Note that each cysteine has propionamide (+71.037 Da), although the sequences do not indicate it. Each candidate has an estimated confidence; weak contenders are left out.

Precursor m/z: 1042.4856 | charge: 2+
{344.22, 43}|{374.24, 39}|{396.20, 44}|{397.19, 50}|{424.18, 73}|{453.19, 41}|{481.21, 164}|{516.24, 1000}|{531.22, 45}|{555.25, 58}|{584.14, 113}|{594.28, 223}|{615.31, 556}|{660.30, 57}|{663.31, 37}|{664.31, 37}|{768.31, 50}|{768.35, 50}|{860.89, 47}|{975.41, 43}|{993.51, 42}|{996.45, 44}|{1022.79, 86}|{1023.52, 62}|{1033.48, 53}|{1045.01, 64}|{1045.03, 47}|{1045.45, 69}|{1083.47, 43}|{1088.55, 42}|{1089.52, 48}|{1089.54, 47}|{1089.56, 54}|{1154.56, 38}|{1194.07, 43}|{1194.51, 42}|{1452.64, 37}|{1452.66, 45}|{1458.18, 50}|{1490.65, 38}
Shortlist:
1. (pyro)-QPSGAGLCDISEGTVVPEDR (confidence 90%)
Formula: C86H138N24O34S | Calculated monoisotopic mass: 2082.9528 Da | Precursor mass error: +1.8 ppm | Matched intensity: 62% | Cleavages seen: 8 of 19 | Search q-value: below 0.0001 | Protein's organism: Homo sapiens
Explained peaks: 424.18 = b(5), 481.21 = b(6), 516.24 = y(4), 594.28 = b(7), 615.31 = y(5), 768.35 = b(8), 996.45 = b(10), 1033.48 = precursor-H2O++, 1083.47 = b(11), 1194.51 = b(12)-H2O, 1452.64 = b(15)-NH3, 1490.65 = y(13)

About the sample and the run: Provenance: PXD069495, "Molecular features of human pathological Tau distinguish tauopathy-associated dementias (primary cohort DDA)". This sample is of Homo sapiens origin. Sample details: material: cerebral cortex; clinical group: chronic traumatic encephalopathy; extract: sarkosyl-insoluble fraction. The enzyme used for digestion was trypsin. These spectra were measured on timsTOF Pro.